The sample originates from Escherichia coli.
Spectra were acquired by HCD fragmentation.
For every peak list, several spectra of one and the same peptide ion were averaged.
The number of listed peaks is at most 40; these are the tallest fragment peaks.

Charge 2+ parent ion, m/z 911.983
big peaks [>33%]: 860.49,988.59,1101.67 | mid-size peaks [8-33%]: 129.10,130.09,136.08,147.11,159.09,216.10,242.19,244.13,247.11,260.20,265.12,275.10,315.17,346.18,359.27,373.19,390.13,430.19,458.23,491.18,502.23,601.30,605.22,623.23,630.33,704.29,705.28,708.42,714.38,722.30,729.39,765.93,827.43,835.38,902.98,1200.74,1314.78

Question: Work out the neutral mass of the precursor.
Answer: The value is 1821.951 Da, the product of (m/z − 1.00728) and 2.

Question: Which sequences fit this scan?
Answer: EYDTNVLKPFQEVLK
Match confidence: 99%

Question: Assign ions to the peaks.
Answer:
y7 860.49
y9 1101.67
y8 988.59
y1-H2O 129.10
y2 260.20
y1 147.11
b6-H2O 704.29
b6 722.30
a2 265.12
PFQEV internal 601.30
PFQE internal 502.23
prec-H2O²⁺ 902.98
y1-NH3 130.09
y12²⁺ 708.42
b3-H2O 390.13
b6-NH3 705.28
b2-H2O 275.10
b4-H2O 491.18
y10 1200.74
b5-H2O 605.22
TNV internal 315.17
b5 623.23
PFQEVL internal 714.38
TN internal 216.10
Y immonium 136.08
PFQ internal 373.19
DTNV internal 430.19
y2-H2O 242.19
y3 359.27
b7 835.38
y13²⁺ 765.93
y11 1314.78

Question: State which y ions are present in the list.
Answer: y1, y2, y3, y7, y8, y9, y10, y11, y12 and y13.

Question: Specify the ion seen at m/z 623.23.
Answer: The signal at m/z 623.23 is annotated b5: the first 5 residues (EYDTN), charge 1+.

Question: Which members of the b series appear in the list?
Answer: b5, b6 and b7.